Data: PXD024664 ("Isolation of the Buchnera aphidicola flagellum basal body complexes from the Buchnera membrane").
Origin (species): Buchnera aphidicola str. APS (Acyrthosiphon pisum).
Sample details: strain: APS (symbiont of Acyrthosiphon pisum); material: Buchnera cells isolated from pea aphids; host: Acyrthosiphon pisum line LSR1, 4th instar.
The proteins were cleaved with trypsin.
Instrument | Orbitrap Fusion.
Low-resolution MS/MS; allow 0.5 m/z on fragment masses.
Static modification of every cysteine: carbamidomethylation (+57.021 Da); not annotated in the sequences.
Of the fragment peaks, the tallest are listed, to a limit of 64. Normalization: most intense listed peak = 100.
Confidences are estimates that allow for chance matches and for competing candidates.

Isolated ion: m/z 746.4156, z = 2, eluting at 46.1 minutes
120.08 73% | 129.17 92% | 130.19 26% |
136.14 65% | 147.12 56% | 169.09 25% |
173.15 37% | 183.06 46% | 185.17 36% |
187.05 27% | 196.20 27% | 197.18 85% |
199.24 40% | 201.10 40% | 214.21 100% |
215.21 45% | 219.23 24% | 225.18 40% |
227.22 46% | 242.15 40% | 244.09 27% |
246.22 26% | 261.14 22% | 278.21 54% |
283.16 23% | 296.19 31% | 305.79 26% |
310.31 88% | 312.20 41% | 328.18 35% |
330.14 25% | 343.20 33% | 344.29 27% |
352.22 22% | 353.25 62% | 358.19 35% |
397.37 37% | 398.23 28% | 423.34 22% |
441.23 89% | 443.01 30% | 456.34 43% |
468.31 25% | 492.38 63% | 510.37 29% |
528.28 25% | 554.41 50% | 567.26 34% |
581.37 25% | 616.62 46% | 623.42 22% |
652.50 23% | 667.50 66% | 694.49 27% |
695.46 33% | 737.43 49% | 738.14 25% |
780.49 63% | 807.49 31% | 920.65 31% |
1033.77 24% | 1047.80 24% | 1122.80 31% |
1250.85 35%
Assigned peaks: 147.12: y1, 278.21: y2, 441.23: y3, 554.41: y4, 667.50: y5, 780.49: y6, 1122.80: y9, 1250.85: y10, 242.15: b2, 129.17: y1-18, 261.14: y2-17, 225.18: b2-17, 352.22: b3-18, 468.31: b4-17, 581.37: b5-18, 694.49: b6-18, 807.49: b7-18, 1033.77: b9-18, 214.21: a2, 737.43: precursor-18^2+, 136.14: imm. Y
Candidates:
1. QIQDNIILIYMK (0.99)
Molecular formula: C68H114N16O19S
Mass error: -0.0 ppm
Observed mass: 1490.817 Da
Stretches of unproven order: Q1-I2, D4-I6